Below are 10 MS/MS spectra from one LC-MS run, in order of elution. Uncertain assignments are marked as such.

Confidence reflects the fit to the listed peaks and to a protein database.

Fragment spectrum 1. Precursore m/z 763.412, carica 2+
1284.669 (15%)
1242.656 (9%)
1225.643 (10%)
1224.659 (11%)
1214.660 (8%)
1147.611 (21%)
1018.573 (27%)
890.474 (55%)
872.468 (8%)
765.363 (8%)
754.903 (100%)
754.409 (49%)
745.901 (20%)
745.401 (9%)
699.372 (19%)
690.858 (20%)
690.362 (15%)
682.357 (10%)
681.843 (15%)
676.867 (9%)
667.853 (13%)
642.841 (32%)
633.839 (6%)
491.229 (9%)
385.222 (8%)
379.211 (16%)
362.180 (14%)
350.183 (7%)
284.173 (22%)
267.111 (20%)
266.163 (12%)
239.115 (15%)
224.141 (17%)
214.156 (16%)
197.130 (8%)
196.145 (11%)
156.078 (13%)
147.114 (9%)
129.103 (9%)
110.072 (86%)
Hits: unassigned

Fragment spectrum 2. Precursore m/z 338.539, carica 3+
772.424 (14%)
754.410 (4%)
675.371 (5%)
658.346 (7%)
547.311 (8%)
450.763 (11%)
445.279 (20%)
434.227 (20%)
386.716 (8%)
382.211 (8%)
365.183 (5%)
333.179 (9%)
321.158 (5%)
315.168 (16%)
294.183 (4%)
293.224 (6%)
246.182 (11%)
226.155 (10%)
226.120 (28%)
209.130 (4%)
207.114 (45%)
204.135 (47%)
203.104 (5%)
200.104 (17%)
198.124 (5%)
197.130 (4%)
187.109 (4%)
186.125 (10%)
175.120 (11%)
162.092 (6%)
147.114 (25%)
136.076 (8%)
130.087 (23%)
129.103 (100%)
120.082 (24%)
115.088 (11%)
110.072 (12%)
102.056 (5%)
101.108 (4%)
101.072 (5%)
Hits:
- IKPQLTEGK (confidence 99%)
Modifications: none
Backbone bonds with an ion: 8 of 8
Fragment annotation: y1 (147.114), y2 (204.135), y3 (333.179), y4 (434.227), y5 (547.311), y6 (675.371), y7 (772.424), y7^2+ (386.716), y8^2+ (450.763), y1-18 (129.103), y1-17 (130.087), y2-18 (186.125), y2-17 (187.109), y3-18 (315.168), y6-17 (658.346), y7-18 (754.410), Imm-Q (101.072), Imm-K (101.108), Imm-E (102.056)

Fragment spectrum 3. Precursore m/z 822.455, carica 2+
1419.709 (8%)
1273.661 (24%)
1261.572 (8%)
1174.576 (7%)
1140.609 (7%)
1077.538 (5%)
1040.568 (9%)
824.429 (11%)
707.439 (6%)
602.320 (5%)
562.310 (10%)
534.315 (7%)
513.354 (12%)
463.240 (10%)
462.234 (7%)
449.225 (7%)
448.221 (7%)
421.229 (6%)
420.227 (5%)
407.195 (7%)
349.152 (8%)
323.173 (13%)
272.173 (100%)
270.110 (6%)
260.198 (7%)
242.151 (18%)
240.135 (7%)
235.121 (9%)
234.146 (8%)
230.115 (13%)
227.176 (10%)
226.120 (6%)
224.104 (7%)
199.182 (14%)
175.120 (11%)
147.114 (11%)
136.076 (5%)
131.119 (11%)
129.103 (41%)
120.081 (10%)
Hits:
- LQKPVNFITTNDPR isolated at M+1 (confidence 85%)
Modifications: none
Backbone bonds with an ion: 5 of 13
Fragment annotation: y1 (175.120), y2 (272.173), y9 (1077.538), y11 (1273.661), b2 (242.151), Imm-F (120.081)

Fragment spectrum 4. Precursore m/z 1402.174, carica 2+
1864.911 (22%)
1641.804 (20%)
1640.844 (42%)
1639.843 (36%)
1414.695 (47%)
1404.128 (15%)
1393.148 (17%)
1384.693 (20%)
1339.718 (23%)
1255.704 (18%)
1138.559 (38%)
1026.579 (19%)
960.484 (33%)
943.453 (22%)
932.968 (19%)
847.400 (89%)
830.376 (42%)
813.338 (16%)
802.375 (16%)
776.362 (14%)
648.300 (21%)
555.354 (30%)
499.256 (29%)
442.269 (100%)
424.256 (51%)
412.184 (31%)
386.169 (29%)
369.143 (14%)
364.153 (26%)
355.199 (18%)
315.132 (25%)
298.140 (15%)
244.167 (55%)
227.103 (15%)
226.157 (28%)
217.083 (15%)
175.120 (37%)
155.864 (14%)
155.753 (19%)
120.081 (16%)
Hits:
- SEFYPEANPQPKPEVEVNVSPSSDR isolated at M+1 (confidence 90%)
Modifications: none
Backbone bonds with an ion: 9 of 24
Fragment annotation: y1 (175.120), y6 (648.300), y9 (960.484), y13 (1414.695), y15 (1639.843), y17^2+ (932.968), y21^2+ (1138.559), b2 (217.083), b3 (364.153), y9-17 (943.453), parent-17^2+ (1393.148), internal-PEA (298.140), internal-EAN (315.132), internal-KPE (355.199), internal-PEAN (412.184), Imm-F (120.081), y15 isotope (1640.844)

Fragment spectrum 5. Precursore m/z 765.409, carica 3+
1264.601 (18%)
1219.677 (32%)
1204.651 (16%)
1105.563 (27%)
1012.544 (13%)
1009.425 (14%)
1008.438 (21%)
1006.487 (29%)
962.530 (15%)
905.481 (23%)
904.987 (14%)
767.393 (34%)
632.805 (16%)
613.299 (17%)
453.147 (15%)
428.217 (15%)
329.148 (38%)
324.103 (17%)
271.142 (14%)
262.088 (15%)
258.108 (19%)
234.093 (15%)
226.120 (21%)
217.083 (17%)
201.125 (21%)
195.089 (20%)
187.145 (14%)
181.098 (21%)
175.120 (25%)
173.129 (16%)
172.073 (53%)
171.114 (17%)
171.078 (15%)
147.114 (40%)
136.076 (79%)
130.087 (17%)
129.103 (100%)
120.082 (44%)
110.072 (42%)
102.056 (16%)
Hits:
- GNVTLSDGTTKPIQYISSNGLK isolated at M+1 (confidence 55%)
Fragment annotation: y1 (147.114), y11 (1219.677), y17^2+ (904.987), b2 (172.073), b3 (271.142), y1-18 (129.103), y1-17 (130.087), Imm-Y (136.076), y17^2+ isotope (905.481)

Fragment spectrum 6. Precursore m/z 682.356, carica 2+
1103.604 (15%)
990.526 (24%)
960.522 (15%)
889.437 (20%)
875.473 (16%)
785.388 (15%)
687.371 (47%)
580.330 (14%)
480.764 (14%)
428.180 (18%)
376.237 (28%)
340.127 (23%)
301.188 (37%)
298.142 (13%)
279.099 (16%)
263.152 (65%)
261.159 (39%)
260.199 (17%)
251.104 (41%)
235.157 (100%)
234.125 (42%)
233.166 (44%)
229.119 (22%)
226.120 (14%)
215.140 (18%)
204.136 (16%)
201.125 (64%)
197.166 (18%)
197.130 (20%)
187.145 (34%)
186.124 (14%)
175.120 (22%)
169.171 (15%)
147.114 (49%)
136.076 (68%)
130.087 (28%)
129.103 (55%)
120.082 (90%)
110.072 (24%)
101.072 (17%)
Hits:
- IFNVSYEYLSK isolated at M+1 (confidence 45%)
Fragment annotation: y1 (147.114), y7 (889.437), b2 (261.159), y1-18 (129.103), y1-17 (130.087), a2 (233.166), Imm-F (120.082), Imm-Y (136.076)

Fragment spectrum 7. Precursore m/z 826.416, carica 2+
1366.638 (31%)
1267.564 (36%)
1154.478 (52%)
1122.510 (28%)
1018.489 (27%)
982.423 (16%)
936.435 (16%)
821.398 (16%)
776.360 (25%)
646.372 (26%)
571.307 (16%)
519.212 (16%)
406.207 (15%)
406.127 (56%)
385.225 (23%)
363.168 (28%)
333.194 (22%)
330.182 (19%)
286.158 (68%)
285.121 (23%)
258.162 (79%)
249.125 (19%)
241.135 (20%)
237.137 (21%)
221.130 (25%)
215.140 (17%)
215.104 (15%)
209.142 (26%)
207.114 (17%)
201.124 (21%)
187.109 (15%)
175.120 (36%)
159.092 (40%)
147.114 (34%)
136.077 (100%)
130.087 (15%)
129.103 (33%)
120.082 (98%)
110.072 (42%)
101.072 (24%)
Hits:
- NSTLLWDSYPAPMR isolated at M+1 (confidence 60%)
Fragment annotation: y1 (175.120), y5 (571.307), y7 (821.398), y8 (936.435), y9 (1122.510), b3-18 (285.121), Imm-Y (136.077), Imm-W (159.092)

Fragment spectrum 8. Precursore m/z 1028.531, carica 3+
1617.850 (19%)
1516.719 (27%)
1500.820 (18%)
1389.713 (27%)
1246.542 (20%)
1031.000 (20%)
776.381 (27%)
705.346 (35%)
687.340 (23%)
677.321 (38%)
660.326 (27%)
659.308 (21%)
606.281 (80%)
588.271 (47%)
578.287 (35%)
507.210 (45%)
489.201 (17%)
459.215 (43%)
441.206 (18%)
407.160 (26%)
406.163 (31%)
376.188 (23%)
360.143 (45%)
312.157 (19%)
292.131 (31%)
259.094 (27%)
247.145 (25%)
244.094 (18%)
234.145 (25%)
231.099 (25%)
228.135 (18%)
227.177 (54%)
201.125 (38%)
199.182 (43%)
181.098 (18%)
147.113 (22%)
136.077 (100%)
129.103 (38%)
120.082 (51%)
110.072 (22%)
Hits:
- ILYQDSSSTGTTDNVLDLTSSHSLLSISK isolated at M+1 (confidence 55%)
Fragment annotation: y1 (147.113), y2 (234.145), y14 (1500.820), b2 (227.177), y1-18 (129.103), a2 (199.182), Imm-H (110.072), Imm-Y (136.077)

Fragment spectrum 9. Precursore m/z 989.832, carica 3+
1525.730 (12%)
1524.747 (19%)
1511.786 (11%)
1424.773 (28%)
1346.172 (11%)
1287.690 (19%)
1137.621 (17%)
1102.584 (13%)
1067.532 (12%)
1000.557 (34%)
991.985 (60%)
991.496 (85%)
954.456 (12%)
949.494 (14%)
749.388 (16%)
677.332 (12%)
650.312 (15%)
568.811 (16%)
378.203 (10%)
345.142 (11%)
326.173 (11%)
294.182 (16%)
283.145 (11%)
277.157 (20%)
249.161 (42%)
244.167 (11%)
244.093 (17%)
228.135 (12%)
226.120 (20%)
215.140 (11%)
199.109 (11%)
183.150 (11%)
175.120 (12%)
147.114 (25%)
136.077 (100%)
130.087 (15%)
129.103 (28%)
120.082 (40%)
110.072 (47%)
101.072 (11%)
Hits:
- YLTQ[+0.9840]DLVNNHVGNDFVHPIIYGYFK (confidence 45%)
- YLTQDLVN[+0.9840]NHVGNDFVHPIIYGYFK (confidence 15%)
- YLTQDLVNN[+0.9840]HVGNDFVHPIIYGYFK (confidence 10%)
- YLTQDLVNNHVGN[+0.9840]DFVHPIIYGYFK (confidence 10%)
Fragment annotation (first sequence): y1 (147.114), y2 (294.182), y5 (677.332), y8 (1000.557), y9 (1137.621), y18^2+ (1067.532), y23^2+ (1346.172), b2 (277.157), b3 (378.203), y1-18 (129.103), y1-17 (130.087), a2 (249.161), internal-LT (215.140), Imm-H (110.072), Imm-F (120.082), Imm-Y (136.077)

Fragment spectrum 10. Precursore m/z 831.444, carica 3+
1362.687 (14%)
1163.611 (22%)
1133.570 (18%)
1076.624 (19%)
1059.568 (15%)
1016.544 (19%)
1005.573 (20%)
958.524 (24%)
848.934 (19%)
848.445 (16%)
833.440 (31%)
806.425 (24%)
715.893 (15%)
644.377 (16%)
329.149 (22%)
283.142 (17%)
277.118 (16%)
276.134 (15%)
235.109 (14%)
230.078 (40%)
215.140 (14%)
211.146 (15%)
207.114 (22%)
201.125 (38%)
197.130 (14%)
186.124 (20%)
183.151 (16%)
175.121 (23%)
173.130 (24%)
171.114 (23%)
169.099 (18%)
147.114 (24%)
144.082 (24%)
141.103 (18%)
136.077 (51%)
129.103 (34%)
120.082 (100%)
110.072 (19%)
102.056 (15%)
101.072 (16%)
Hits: unidentified

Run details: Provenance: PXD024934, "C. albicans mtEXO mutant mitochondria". Species sampled: Candida albicans. The sample: material: isolated mitochondria; extract: FASP trypsin digest. The proteins underwent trypsin digestion. The peptide ions were fragmented by HCD; the mass spectrometer was LTQ Orbitrap Elite.